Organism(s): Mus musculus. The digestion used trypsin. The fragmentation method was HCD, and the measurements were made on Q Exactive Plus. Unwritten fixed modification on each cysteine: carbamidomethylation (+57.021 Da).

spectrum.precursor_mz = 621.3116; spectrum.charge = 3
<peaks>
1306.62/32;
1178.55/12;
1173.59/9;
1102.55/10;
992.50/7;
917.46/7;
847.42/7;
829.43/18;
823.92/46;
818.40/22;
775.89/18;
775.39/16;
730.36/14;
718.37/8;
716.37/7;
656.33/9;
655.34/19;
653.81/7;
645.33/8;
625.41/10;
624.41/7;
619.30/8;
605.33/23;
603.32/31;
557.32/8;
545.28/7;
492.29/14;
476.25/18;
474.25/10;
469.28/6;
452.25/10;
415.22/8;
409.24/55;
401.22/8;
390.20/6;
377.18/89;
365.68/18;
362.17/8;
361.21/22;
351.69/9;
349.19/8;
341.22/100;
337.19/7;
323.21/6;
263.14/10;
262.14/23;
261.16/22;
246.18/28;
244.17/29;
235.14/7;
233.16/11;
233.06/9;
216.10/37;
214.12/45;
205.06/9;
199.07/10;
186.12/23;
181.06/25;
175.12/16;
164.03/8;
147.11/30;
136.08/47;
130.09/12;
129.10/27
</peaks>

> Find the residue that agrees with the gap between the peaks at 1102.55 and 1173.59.
The interval measures 71.04 and matches alanine (A), residue mass 71.04.

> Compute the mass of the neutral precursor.
Neutral mass: 1860.913 Da; formula: (m/z − 1.00728) × 3.

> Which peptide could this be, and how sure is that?
SQPPAAHAGQVYGEQPPK
Confidence in the match: near certain, 99%
Alternative assignments: none close

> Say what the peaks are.
341.22 (y3); 136.08 (imm. Y); 823.92 (y16^2); 216.10 (b2); 147.11 (y1); 244.17 (y2); 129.10 (y1-18); 818.40 (y7); 655.34 (y6); 775.89 (y15^2 M+1); 775.39 (y15^2); 130.09 (y1-17); 1102.55 (y10); 199.07 (b2-17); 452.25 (y4-17); 474.25 (int. PPAAH); 1173.59 (y11); 235.14 (y4^2); 545.28 (int. PPAAHA); 337.19 (int. PPAA); 917.46 (y8); 323.21 (y3-18); 469.28 (y4)

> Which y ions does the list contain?
y1, y2, y3, y4, y6, y7, y8, y10, y11, y15 and y16.

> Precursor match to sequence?
That is an error of +0.6 ppm, since the calculated m/z is 621.3112.

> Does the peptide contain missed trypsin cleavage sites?
The peptide contains none.

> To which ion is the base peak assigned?
m/z: 341.22 | Ion: y3 | Description: the last 3 residues (PPK), charge 1+